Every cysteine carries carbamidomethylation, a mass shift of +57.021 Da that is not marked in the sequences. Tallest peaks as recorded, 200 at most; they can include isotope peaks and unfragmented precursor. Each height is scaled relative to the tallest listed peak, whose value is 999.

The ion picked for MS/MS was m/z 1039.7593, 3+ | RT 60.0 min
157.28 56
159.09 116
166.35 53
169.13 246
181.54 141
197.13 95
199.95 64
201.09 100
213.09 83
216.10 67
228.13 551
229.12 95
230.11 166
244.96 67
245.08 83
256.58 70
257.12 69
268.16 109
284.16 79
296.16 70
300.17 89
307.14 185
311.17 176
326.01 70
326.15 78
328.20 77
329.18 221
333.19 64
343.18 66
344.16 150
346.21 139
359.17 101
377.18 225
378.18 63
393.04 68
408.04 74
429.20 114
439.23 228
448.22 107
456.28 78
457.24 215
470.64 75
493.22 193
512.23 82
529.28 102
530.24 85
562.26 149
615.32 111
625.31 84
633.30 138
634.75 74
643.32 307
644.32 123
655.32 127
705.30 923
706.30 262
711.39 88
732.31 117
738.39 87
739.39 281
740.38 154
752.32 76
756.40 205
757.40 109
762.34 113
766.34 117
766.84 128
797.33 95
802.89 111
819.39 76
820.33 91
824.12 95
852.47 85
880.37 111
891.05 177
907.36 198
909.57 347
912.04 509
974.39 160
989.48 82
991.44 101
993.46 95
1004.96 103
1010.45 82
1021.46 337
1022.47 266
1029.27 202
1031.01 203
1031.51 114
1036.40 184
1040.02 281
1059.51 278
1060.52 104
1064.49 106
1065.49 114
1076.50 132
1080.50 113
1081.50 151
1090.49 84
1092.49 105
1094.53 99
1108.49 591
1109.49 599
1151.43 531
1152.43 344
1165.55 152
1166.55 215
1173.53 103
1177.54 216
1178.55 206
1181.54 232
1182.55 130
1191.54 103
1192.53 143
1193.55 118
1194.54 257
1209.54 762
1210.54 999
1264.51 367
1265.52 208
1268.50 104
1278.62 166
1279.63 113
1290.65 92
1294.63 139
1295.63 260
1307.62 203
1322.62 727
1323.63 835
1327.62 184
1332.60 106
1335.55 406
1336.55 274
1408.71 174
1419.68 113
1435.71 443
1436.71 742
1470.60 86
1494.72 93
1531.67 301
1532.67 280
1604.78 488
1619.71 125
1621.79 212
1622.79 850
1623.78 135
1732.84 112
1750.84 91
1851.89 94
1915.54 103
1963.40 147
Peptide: EALDTEEGEFM[Oxidation]ACSPVALDESDPDWCK, almost certain
Formula: C130H193N31O52S3
Share of listed intensity explained: 19%
Backbone bonds with an ion: 14 of 26
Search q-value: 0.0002
Taxon: Homo sapiens
Precursor neutral mass: 3116.256 Da
Identified fragments:
ion	m/z
immonium W	159.09
b(2)+	201.09
b(3)-H2O+	296.16
y(2)+	307.14
b(4)+	429.20
y(3)+	493.22
y(5)+	705.30
y(5)+ isotope	706.30
y(13)++	766.34
y(13)++ isotope	766.84
y(6)+	820.33
y(7)+	907.36
b(9)+	974.39
y(8)+	1036.40
y(9)+	1151.43
y(9)+ isotope	1152.43
y(10)+	1264.51
y(10)+ isotope	1265.52
b(11)+	1268.50
y(11)+	1335.55
y(11)+ isotope	1336.55
y(13)+	1531.67
y(13)+ isotope	1532.67

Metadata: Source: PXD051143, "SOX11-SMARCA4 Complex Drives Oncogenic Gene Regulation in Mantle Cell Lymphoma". The specimen is from Homo sapiens. Sample conditions: strain: JVM2; material: nuclear protein extract; genotype: BioID2-SOX11 fusion; treatment: doxycycline 0.1 ug/mL and biotin 50 uM; time: 24 h; extract: streptavidin pull-down of biotinylated proteins. Proteolysis: trypsin. Instrument used: Orbitrap Fusion Lumos. Fragmentation used: HCD.